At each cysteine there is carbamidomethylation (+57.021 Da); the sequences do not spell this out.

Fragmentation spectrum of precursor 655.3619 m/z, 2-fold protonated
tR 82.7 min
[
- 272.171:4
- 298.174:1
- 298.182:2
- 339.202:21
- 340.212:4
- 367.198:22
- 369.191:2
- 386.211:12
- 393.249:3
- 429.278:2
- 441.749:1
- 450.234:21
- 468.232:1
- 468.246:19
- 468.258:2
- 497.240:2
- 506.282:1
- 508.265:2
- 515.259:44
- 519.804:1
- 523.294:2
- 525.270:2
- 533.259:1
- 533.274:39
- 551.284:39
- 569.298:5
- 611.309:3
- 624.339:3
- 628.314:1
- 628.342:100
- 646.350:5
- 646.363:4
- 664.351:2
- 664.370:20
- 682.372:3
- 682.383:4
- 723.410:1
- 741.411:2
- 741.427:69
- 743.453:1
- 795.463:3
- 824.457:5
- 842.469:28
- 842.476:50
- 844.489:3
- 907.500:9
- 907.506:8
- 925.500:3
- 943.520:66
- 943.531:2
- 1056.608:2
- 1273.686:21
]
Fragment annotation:
272.171 y2
386.211 y3
515.259 y4
628.342 y5
741.427 y6
842.476 y7
943.520 y8
1056.608 y9
367.198 b4
468.246 b5
569.298 b6
682.372 b7
795.463 b8
369.191 y3-NH3
611.309 y5-NH3
723.410 y6-H2O
824.457 y7-H2O
925.500 y8-H2O
519.804 y9-H2O++
450.234 b5-H2O
551.284 b6-H2O
664.370 b7-H2O
339.202 a4
646.350 p-H2O++
Interpretation: VN(-nh3)GITTLIENPR
Match probability: 70%
Also possible: other [30%]
Observed mass: 1308.709 Da

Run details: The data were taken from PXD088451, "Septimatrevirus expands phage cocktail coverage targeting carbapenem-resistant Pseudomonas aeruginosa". Peptides were generated by digestion with trypsin. Mass spectrometer used: timsTOF HT.